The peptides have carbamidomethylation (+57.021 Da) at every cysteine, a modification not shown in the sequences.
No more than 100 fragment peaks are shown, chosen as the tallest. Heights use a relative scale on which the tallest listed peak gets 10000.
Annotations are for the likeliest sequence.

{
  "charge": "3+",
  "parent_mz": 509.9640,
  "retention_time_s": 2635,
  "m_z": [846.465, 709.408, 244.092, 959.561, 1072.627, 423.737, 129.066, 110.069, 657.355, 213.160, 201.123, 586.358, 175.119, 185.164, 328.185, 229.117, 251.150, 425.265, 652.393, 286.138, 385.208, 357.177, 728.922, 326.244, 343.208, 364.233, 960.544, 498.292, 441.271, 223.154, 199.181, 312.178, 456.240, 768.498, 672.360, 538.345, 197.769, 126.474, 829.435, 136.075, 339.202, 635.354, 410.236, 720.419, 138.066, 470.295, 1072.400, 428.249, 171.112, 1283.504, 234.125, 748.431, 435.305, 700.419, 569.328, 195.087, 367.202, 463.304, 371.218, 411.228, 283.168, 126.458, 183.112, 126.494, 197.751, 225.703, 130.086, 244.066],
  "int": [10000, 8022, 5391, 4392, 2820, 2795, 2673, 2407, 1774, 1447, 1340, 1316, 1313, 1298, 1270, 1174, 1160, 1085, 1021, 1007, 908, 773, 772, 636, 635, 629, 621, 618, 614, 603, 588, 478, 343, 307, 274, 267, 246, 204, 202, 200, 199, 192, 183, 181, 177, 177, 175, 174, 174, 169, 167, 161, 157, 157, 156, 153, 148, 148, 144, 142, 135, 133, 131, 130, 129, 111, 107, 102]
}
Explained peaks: {"imm(H)": 110.069, "b2": 129.066, "y1": 175.119, "int(LV-CO)": 185.164, "int(HG)": 195.087, "int(DL-CO)": 201.123, "int(LV)": 213.160, "int(IH-CO)": 223.154, "int(DL)": 229.117, "b3": 244.092, "int(IH)": 251.150, "int(GDL)": 286.138, "y2": 312.178, "int(LVL)": 326.244, "int(DLV)": 328.185, "b4": 357.177, "int(LIH)": 364.233, "int(GDLV)": 385.208, "b8^2": 410.236, "y7^2": 423.737, "y3": 425.265, "a5": 428.249, "int(DLVL)": 441.271, "b5": 456.240, "int(VLIH)": 463.304, "y4": 538.345, "b6": 569.328, "y10^2": 586.358, "y5-NH3": 635.354, "y5": 652.393, "y12^2": 700.419, "y6": 709.408, "y13-NH3^2": 720.419, "y13^2": 728.922, "y7-NH3": 829.435, "y7": 846.465, "y8": 959.561, "y9": 1072.627}
Suggested sequence: AGDLVLIHGNILHR
Estimated confidence: almost certain, 99%
Competing matches: -
Modified residues: none | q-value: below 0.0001 | Source protein: Phytanoyl-CoA dioxygenase (SMACR_04372, A0A8S8ZDE0) | Position in protein: 272-285 | Measured neutral mass: 1526.870 Da

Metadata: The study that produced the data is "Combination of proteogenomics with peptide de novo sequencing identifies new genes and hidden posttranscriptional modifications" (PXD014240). Species of origin: Sordaria macrospora. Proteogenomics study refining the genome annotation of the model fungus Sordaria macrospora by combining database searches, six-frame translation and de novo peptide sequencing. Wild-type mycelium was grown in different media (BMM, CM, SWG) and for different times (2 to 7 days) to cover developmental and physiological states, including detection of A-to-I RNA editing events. Sample details: strain: R19027 (wild type); genotype: wild type; genome: PRJNA391581; material: mycelium; time: 7 days; medium: BMM liquid medium; method: trypsin digestion, pH 8. Digestion protease: trypsin.